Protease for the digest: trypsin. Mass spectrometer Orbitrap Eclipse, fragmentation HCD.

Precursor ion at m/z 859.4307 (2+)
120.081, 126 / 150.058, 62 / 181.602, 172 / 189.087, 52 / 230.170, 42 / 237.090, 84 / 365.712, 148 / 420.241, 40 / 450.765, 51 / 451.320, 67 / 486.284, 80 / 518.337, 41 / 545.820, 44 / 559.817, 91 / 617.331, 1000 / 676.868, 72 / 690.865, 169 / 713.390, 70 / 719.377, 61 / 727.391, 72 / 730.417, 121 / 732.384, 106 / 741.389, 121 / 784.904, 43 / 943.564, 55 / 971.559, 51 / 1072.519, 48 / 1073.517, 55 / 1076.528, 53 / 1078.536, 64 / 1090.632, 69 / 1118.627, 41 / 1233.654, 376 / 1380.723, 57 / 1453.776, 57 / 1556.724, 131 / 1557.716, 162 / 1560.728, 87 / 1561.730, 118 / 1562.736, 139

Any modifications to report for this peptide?
Yes. Modification entry: a TMTpro tag on the N-terminus.

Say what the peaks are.
150.058 y1 +M
237.090 y2 +S
518.337 b2 +[TMTpro]-GR
730.417 b4 +PD
450.765 b6^2 +VA
971.559 b7 +A
486.284 b7^2
1118.627 b8 +F
559.817 b8^2
1233.654 b9 +D
617.331 b9^2
1380.723 b10 +F
690.865 b10^2
741.389 b11^2 +T
784.904 b12^2 +S
713.390 b4-17
732.384 b11-18^2
943.564 a7
1090.632 a8
189.087 internal TS
120.081 imm. F

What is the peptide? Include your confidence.
[TMTpro]-GRPDVAAFDFTSM - 99%